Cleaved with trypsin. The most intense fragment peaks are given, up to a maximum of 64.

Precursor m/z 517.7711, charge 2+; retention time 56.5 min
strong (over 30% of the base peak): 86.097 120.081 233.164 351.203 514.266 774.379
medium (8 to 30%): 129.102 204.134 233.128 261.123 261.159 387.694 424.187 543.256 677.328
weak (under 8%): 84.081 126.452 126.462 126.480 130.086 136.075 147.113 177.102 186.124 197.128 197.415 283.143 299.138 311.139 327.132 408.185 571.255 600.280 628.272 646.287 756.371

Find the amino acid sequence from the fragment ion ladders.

At charge 2+, a precursor m/z of 517.7711 gives a neutral mass of 1033.528 Da.

y ladder (C-terminus first), start = water + proton (19.018):
y1 147.113: +128.095 = K
y2 204.134: +57.021 = G
y3 351.203: +147.069 = F
y4 514.266: +163.063 = Y
y5 677.328: +163.062 = Y
y6 774.379: +97.051 = P
MH+ exceeds the last y ion by 260.16, corresponding to perhaps F + L/I (order unknown)

The steps fix <260.16>PYYFGK, where a mass stands for residues that they leave open.

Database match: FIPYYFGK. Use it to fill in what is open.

260.16 = FI (calculated 260.152)
Calculated mass 1033.527 Da; observed 1033.528 Da.

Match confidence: 99%
Fragment matches: 84.081 [imm. K-NH3], 86.097 [imm. L/I], 120.081 [imm. F], 129.102 [y1-H2O], 130.086 [y1-NH3], 136.075 [imm. Y], 147.113 [y1], 186.124 [y2-H2O], 204.134 [y2], 233.128 [int PY-CO], 233.164 [a2], 261.123 [int PY], 261.159 [b2], 283.143 [int YF-CO], 299.138 [int YY-CO], 311.139 [int YF], 327.132 [int YY], 351.203 [y3], 387.694 [y6++], 424.187 [int PYY], 514.266 [y4], 571.255 [int PYYF], 628.272 [int PYYFG], 677.328 [y5], 774.379 [y6]